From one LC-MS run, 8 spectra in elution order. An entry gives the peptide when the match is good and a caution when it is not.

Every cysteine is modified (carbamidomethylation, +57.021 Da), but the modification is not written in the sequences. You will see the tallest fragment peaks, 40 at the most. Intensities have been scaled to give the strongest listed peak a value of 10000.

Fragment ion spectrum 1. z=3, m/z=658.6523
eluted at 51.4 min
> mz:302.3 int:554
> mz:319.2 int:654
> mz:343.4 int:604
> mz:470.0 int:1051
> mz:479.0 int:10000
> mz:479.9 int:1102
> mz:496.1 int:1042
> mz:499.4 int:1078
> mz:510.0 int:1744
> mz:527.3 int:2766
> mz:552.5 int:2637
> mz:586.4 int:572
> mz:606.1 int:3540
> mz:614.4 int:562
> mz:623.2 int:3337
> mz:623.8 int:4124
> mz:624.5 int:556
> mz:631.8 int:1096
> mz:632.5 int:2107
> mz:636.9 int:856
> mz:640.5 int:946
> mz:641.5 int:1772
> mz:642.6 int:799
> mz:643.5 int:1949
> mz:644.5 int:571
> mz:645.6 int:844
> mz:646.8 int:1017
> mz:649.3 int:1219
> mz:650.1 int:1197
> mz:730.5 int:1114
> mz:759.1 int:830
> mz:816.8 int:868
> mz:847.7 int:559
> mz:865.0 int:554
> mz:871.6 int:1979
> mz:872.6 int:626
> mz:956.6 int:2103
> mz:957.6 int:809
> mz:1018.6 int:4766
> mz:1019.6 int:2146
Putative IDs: {"ALSHDSIFFPESGQDPAR": "90%"}
Theoretical neutral mass: 1972.9279 Da
Matched intensity: 57%
Cleavages seen: 8 of 17
Neutral mass: 1972.935 Da
Stretches of unproven order: A1-F8, P10-E11, A17-R18
Explained peaks: y3 343.4, y5 586.4, y6 643.5, y7 730.5, y9 956.6, y9²⁺ 479.0, y10²⁺ 552.5, b8 871.6, b9 1018.6, b9²⁺ 510.0, b11²⁺ 623.2, b14²⁺ 759.1, b15²⁺ 816.8, b16²⁺ 865.0, y9-H2O²⁺ 470.0, y6 iso1 644.5, b8 iso1 872.6, y9 iso1 957.6, b9 iso1 1019.6

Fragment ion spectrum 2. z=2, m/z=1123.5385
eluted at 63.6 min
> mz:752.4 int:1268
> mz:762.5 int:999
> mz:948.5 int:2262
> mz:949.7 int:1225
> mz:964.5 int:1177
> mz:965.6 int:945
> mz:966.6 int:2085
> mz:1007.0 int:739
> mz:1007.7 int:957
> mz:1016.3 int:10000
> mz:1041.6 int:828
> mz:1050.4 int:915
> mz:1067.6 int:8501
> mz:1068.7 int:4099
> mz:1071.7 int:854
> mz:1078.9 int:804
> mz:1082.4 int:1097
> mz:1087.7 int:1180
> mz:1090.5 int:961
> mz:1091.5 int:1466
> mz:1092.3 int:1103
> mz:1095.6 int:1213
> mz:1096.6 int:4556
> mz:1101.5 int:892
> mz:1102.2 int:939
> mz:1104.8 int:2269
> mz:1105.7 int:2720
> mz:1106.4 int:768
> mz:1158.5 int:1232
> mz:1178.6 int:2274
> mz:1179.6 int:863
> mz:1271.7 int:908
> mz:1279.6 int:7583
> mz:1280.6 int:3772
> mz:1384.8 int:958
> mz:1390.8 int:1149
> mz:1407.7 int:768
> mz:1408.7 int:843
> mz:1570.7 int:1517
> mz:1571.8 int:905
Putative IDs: {"LTPSFEYQPDPWNTHVWK as its M+1 isotope": "85%"}
Theoretical neutral mass: 2244.0640 Da
Matched intensity: 60%
Cleavages seen: 5 of 17
Neutral mass: 2245.062 Da (M+1 peak)
Stretches of unproven order: L1-T2, P3-E6, P9-D10, P11-K18
Explained peaks: y8 1067.6, y10 1279.6, y11 1407.7, y12 1570.7, y16²⁺ 1016.3, b8 966.6, b10 1178.6, y16-H2O²⁺ 1007.0, b8-H2O 948.5, b8-H2O iso1 949.7, y8 iso1 1068.7, b10 iso1 1179.6, y10 iso1 1280.6, y11 iso1 1408.7, y12 iso1 1571.8

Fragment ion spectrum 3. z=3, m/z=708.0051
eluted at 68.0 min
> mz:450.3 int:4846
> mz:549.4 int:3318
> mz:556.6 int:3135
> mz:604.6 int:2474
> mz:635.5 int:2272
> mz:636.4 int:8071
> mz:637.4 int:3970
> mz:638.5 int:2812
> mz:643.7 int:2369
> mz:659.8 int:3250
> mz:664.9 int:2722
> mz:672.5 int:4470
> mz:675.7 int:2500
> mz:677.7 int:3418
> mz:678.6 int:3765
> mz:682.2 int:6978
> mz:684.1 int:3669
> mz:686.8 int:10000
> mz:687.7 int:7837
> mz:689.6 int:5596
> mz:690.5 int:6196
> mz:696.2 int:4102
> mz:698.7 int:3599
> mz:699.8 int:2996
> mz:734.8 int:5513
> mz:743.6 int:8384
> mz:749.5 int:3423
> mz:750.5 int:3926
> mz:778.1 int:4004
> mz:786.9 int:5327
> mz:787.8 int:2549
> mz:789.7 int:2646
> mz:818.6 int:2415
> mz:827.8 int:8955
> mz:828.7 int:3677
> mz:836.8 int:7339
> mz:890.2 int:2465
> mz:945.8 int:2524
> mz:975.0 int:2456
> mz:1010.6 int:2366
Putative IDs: {"SHTVPYPDITNFLSVDCR as its M+1 isotope": "45%"}
Neutral mass: 2120.993 Da (M+1 peak)
Explained peaks: y3 450.3, y4 549.4, y5 636.4, y6 749.5, b12²⁺ 686.8, b13²⁺ 743.6, b14²⁺ 786.9, b15²⁺ 836.8, y9²⁺ or b10²⁺ 556.6, b11-H2O²⁺ or y10-NH3²⁺ 604.6, y8 or b9 1010.6, y5 iso1 637.4

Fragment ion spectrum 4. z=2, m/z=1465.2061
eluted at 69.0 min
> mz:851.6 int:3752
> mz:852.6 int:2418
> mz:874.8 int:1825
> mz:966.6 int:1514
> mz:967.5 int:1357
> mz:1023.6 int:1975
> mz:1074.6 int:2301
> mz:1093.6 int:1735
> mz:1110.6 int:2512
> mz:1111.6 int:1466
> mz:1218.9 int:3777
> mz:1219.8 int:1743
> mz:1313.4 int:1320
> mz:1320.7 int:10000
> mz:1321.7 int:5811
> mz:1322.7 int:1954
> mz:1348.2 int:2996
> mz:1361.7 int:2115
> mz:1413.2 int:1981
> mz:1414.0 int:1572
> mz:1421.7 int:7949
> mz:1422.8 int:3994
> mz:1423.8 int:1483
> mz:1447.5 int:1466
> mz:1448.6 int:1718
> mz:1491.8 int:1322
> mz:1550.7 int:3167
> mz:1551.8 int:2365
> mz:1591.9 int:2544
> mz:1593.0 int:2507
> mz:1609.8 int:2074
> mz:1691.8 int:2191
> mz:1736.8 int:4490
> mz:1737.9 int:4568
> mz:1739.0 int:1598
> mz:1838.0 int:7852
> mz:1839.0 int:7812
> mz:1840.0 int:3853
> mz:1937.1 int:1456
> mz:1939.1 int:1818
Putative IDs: {"AYATSPTSITVTWETPLSGN[+0.9840]GEIQNYK": "70%", "AYATSPTSITVTWETPLSGNGEIQN[+0.9840]YK": "10%"}
Positional isomers that this scan does not fully resolve.
Neutral mass: 2928.398 Da
Explained peaks for the first candidate: y7 851.6, y8 966.6, y9 1023.6, y10 1110.6, y12 1320.7, y13 1421.7, y14 1550.7, y15 1736.8, y16 1838.0, y17 1937.1, y22²⁺ 1218.9, y25²⁺ 1348.2, b15 1609.8, y10-NH3 1093.6, b11-H2O 1074.6, b13-H2O 1361.7, b15-H2O 1591.9, y7 iso1 852.6, y10 iso1 1111.6, y12 iso1 1321.7, y13 iso1 1422.8, y14 iso1 1551.8, b15-H2O iso1 1593.0, y15 iso1 1737.9, y16 iso1 1839.0

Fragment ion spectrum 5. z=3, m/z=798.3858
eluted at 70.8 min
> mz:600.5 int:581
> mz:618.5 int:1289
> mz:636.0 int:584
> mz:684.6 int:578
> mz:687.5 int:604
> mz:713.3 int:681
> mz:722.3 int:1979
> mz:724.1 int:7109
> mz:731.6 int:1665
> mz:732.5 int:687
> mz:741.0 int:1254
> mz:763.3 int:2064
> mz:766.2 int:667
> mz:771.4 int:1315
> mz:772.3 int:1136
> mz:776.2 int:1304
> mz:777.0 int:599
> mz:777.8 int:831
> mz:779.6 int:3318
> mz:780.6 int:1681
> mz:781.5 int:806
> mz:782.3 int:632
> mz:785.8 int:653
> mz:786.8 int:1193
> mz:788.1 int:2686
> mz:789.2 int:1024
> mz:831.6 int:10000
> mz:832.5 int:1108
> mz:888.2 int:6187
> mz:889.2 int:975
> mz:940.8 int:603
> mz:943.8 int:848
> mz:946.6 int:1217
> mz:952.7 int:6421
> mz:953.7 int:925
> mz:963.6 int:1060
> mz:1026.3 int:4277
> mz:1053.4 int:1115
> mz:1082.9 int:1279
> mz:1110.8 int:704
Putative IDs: {"LDLFEISQ[+0.9840]PTEDLEFHGVM[+15.9949]R": "30%", "LDLFEISQPTEDLEFHGVM[+15.9949]R as its M+1 isotope": "5%"}
Neutral mass: 2392.136 Da
Explained peaks for the first candidate: y12²⁺ 724.1, y14²⁺ 831.6, y15²⁺ 888.2, y16²⁺ 952.7, y17²⁺ 1026.3, y18²⁺ 1082.9, b5 618.5, b6 731.6, b6-H2O 713.3, b6 iso1 732.5

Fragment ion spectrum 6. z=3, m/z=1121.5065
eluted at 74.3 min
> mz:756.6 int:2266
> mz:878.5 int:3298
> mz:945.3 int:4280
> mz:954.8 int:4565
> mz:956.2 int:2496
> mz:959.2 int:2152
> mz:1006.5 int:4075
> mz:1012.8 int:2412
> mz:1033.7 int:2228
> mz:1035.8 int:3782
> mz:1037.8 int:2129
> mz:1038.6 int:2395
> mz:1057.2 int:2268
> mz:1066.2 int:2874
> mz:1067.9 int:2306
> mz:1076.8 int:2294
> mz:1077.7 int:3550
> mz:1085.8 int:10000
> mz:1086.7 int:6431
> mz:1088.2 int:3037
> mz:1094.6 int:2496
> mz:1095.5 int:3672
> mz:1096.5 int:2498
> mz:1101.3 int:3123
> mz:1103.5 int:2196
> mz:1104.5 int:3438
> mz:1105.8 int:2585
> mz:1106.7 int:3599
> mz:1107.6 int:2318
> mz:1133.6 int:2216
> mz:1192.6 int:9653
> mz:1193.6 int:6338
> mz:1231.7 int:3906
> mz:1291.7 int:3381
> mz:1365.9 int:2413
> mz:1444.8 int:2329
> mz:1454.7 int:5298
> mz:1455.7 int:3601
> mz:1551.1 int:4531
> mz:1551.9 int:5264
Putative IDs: {"WRPSDDYLVVGCTDGSVYVWQMDTGALDR as its M+1 isotope": "75%"}
Neutral mass: 3361.498 Da (M+1 peak)
Explained peaks: y8 878.5, y9 1006.5, y10 1192.6, y11 1291.7, y12 1454.7, y18²⁺ 1037.8, y19²⁺ 1066.2, b8 1033.7, b10 1231.7, b17²⁺ 954.8, b18²⁺ 1035.8, b19²⁺ 1085.8, b23²⁺ 1365.9, b25²⁺ 1444.8, y19-H2O²⁺ 1057.2, b19-H2O²⁺ 1076.8, y10 iso1 1193.6, y12 iso1 1455.7

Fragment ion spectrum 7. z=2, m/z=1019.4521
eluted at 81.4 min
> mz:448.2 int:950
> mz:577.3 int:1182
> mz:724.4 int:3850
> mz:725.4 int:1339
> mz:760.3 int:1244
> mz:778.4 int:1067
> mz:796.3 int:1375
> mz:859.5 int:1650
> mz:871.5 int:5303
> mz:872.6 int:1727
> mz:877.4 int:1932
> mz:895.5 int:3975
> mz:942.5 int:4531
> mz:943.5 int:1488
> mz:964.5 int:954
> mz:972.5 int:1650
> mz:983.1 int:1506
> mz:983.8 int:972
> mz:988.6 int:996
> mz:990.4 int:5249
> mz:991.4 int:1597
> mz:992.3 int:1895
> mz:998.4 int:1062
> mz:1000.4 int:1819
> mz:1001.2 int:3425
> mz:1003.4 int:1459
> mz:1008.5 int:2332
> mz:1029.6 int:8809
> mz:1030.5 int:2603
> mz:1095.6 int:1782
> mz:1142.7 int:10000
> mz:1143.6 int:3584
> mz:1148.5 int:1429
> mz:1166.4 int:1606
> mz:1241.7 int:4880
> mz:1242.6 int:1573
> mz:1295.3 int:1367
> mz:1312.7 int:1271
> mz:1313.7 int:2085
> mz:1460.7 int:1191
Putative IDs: {"SSSSECSAVISAFFECLR as its M+1 isotope": "40%"}
Neutral mass: 2036.890 Da (M+1 peak)
Explained peaks: y3 448.2, y4 577.3, y5 724.4, y6 871.5, y7 942.5, y8 1029.6, y9 1142.7, y10 1241.7, y11 1312.7, b8 796.3, b9 895.5, b10 1008.5, b11 1095.6, b13 1313.7, b14 1460.7, b8-H2O 778.4, b9-H2O 877.4, b12-H2O 1148.5, y6 iso1 872.6, y7 iso1 943.5, y8 iso1 1030.5, y9 iso1 1143.6, y10 iso1 1242.6

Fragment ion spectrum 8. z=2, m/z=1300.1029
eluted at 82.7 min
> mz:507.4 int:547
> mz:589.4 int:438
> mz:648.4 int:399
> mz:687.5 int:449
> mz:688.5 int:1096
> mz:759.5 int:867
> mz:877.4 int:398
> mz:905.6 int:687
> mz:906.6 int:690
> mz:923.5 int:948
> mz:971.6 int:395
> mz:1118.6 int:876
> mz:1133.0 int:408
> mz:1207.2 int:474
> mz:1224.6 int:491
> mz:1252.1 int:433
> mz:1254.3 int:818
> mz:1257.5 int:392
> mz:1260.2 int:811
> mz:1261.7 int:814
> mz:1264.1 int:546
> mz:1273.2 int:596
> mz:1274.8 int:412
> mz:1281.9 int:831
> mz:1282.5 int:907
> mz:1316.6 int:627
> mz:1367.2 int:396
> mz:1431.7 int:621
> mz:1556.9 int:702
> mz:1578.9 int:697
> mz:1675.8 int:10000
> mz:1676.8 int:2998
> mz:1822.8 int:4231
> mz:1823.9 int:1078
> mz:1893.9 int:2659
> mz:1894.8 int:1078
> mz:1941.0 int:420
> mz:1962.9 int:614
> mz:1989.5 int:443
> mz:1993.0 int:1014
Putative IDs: {"QSYVQVAFPFDEYFQIECEAK as its M+1 isotope": "99%"}
Theoretical neutral mass: 2597.1784 Da
Matched intensity: 75%
Cleavages seen: 10 of 20
Neutral mass: 2598.191 Da (M+1 peak)
Stretches of unproven order: Q1-Q5, E12-F14, Q15-I16, C18-K21
Explained peaks: y4 507.4, y7 877.4, y10 1316.6, y11 1431.7, y12 1578.9, y13 1675.8, y14 1822.8, y15 1893.9, y16 1993.0, b8 923.5, b11 1282.5, b16 1962.9, b5-NH3 589.4, b6-H2O 687.5, b6-NH3 688.5, b7-NH3 759.5, b8-H2O 905.6, b8-NH3 906.6, y13 iso1 1676.8, y14 iso1 1823.9, y15 iso1 1894.8

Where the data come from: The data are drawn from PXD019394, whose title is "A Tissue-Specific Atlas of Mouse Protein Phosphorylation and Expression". The sample was prepared from Mus musculus. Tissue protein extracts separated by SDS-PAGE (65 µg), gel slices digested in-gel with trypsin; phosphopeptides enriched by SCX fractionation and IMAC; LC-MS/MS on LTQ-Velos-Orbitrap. Conditions of this sample: run type: fraction series; material: brain; extract: whole proteome, in-gel tryptic digest; fraction: 3. Protein cleavage by trypsin. Fragmentation mode: CID. Low-resolution MS/MS; allow 0.5 m/z on fragment masses.